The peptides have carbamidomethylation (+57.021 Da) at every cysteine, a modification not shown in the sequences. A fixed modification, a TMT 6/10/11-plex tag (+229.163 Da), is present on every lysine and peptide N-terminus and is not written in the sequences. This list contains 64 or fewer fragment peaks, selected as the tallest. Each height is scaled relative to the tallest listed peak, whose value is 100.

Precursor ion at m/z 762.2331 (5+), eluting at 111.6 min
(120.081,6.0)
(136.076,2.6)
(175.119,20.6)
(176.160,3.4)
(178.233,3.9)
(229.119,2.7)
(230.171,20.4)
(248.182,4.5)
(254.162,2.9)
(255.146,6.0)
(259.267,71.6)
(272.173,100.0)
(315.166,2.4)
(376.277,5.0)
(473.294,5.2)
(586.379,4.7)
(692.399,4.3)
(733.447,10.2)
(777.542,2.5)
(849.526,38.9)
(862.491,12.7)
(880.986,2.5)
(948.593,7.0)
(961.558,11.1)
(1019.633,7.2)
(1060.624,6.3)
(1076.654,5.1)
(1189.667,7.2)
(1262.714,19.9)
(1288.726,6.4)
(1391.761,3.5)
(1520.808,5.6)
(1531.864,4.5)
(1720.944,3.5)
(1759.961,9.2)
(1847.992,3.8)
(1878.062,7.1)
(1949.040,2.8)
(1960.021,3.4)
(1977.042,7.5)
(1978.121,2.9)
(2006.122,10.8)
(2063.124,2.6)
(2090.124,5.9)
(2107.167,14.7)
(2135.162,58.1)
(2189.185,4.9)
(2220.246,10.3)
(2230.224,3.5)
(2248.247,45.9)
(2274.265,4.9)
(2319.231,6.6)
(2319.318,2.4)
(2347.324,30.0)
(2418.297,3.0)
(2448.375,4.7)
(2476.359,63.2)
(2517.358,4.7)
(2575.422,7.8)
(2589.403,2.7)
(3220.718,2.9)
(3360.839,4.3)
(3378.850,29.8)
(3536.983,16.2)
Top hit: YGPLFELGLDICLAKDGRIWILDINSK (prob. 25%); M[+15.9949]TQRFKLTELTYIMSAIGFVVFNAIALVR (prob. 15%); RLIDIVN[+0.9840]PTPQTVDALM[+15.9949]RLDLPSGVDIEIK (prob. 15%)
Fragment annotation (best match): 120.081: imm. F, 136.076: imm. Y, 230.171: cleaved tag, 376.277: y1, 1720.944: b13

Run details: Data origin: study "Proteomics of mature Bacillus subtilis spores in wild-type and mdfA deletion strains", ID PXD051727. Derived from Bacillus subtilis PY79. Experimental condition: strain: PY79; material: mature spores; extract: high pH reversed-phase peptide fraction; fraction: 6. Protease used: trypsin. Note that the instrument was Orbitrap Fusion.